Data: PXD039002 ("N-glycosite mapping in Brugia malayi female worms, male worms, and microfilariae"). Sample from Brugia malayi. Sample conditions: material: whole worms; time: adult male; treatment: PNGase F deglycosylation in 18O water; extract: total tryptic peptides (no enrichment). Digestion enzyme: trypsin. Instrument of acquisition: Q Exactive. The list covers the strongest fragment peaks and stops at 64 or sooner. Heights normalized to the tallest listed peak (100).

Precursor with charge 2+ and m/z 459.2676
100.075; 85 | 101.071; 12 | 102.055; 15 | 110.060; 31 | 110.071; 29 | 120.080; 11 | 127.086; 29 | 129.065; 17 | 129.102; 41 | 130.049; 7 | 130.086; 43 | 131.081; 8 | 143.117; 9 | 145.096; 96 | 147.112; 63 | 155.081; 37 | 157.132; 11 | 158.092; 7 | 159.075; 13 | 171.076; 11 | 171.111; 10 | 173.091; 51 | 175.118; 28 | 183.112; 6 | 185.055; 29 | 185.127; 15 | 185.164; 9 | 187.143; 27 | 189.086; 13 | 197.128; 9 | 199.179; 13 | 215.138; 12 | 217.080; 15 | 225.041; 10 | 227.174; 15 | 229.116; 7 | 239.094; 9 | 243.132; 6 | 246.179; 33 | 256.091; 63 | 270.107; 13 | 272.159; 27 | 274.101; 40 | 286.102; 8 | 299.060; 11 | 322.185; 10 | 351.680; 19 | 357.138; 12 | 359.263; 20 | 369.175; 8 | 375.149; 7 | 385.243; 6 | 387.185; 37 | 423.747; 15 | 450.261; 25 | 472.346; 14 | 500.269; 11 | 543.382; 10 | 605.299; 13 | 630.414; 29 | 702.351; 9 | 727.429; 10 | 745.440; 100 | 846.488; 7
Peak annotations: 147.112 -> y1, 246.179 -> y2, 359.263 -> y3, 472.346 -> y4, 543.382 -> y5, 630.414 -> y6, 745.440 -> y7, 846.488 -> y8, 423.747 -> y8++, 173.091 -> b2, 375.149 -> b4, 129.102 -> y1-H2O, 130.086 -> y1-NH3, 727.429 -> y7-H2O, 155.081 -> b2-H2O, 270.107 -> b3-H2O, 357.138 -> b4-H2O, 145.096 -> a2, 450.261 -> prec-H2O++, 131.081 -> internal-SA-CO, 157.132 -> internal-AL-CO, 159.075 -> internal-SA, 185.127 -> internal-AL, 189.086 -> internal-TD-CO, 199.179 -> internal-LL-CO, 217.080 -> internal-TD, 227.174 -> internal-LL, 256.091 -> internal-DSA-H2O, 272.159 -> internal-SAL, 274.101 -> internal-DSA, 385.243 -> internal-SALL, 387.185 -> internal-DSAL
Proposed peptide: ATDSALLVK (confidence 99%)
Elemental formula: C40H72N10O14
Monoisotopic mass: 916.5229 Da
Mass error: -2.5 ppm
Share of listed intensity explained: 64%
Bonds covered: 8 of 8
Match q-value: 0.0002
Residues whose order the peaks leave open: none